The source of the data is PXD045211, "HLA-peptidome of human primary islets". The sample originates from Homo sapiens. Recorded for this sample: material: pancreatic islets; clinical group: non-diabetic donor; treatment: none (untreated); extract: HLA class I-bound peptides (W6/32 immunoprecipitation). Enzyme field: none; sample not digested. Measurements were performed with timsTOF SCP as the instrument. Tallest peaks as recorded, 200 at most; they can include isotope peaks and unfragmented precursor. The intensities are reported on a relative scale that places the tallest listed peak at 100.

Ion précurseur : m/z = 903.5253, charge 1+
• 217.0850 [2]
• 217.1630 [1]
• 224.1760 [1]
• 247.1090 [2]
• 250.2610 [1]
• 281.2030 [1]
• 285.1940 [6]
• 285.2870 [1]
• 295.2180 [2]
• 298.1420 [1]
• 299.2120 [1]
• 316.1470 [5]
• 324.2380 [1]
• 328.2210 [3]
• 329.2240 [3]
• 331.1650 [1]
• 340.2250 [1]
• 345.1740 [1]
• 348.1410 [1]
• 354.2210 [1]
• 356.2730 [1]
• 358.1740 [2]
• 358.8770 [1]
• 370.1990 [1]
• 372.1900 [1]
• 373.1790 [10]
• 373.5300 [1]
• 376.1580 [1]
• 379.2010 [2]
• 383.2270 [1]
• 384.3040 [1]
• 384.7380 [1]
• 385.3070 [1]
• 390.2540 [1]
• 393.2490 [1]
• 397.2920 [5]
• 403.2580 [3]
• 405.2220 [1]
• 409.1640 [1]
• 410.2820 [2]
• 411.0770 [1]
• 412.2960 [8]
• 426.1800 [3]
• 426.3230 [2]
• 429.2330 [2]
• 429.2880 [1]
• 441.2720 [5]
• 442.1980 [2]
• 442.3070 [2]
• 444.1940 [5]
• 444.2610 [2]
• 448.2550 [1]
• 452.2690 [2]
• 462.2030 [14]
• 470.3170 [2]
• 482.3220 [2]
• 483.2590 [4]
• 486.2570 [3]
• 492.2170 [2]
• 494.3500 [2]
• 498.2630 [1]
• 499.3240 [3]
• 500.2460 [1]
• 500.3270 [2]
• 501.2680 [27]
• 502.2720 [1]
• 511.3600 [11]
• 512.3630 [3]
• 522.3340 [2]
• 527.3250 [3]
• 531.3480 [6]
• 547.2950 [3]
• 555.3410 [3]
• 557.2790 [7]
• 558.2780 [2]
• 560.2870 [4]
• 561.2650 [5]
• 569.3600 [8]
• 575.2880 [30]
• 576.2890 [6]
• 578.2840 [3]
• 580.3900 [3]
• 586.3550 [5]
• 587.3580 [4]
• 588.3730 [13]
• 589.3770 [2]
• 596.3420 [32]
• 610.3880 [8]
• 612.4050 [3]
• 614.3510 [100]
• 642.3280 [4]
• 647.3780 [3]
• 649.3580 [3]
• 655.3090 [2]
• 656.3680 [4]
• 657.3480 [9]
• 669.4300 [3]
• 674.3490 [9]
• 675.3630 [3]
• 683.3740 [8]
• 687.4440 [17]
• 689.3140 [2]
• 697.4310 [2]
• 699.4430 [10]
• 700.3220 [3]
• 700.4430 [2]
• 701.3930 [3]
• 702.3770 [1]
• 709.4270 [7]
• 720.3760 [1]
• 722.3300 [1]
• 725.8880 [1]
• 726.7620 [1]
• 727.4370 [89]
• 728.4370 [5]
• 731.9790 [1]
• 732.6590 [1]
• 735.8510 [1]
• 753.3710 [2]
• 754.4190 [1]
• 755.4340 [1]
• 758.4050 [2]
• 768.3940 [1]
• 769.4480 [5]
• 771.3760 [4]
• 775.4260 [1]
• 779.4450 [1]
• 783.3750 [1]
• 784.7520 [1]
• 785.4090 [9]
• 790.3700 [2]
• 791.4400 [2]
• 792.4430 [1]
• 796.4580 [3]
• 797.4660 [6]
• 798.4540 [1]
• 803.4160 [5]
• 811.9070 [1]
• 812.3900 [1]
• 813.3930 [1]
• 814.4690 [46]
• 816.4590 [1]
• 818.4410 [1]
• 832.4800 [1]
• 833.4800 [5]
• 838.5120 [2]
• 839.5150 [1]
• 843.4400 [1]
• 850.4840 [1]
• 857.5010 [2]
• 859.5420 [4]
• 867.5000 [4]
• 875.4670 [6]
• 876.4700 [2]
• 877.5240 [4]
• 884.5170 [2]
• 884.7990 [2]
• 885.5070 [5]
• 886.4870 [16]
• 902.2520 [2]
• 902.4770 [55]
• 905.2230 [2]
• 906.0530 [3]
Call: SEVGKLLSA
Confidence in the match: 0.99
Theoretical neutral mass: 902.5073 Da
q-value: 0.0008
Neutral mass: 902.518 Da
Ions assigned:
614.3510: b6
727.4370: b7
814.4690: b8
596.3420: b6-H2O
501.2680: b5
687.4440: y7
886.4870: precursor-NH3
588.3730: y6
699.4430: a7
373.1790: b4
412.2960: internal GKLL
709.4270: b7-H2O
285.1940: internal VGK
531.3480: y5
885.5070: precursor-H2O
728.4370: b7 13C
586.3550: a6
316.1470: b3
483.2590: b5-H2O
403.2580: y4
796.4580: b8-H2O
669.4300: y7-H2O
217.0850: b2
700.4430: a7 13C
442.3070: internal KLLS
589.3770: y6 13C
345.1740: a4
299.2120: internal GKL
502.2720: b5 13C